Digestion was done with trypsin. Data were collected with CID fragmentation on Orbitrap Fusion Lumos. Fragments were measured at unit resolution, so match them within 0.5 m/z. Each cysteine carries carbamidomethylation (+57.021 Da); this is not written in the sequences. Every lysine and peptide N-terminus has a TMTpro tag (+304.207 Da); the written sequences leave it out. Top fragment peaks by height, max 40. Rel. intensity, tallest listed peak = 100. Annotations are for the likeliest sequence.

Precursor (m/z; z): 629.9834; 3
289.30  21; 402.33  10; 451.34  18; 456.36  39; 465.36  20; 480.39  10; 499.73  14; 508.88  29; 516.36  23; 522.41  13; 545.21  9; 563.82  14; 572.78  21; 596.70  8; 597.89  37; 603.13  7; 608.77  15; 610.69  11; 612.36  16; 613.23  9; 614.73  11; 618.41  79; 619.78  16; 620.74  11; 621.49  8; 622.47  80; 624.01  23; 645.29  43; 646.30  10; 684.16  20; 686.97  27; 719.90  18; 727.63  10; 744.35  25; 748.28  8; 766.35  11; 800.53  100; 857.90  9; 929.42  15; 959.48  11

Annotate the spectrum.
402.33 = y3, 480.39 = y8++, 499.73 = b7-H2O++, 508.88 = b7++, 516.36 = y4, 563.82 = b8-H2O++, 572.78 = b8++, 603.13 = y10-H2O++, 612.36 = y10++, 622.47 = b9++, 624.01 = prec-H2O+++, 645.29 = y5, 646.30 = y5 isotope, 686.97 = b10++, 744.35 = y6, 748.28 = b5-H2O, 766.35 = b5, 800.53 = b12++, 857.90 = b13++, 929.42 = b6, 959.48 = y8

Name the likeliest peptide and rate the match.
{"DASSTYSQVENLNR": 0.99}

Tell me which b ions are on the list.
b5, b6, b7, b8, b9, b10, b12 and b13.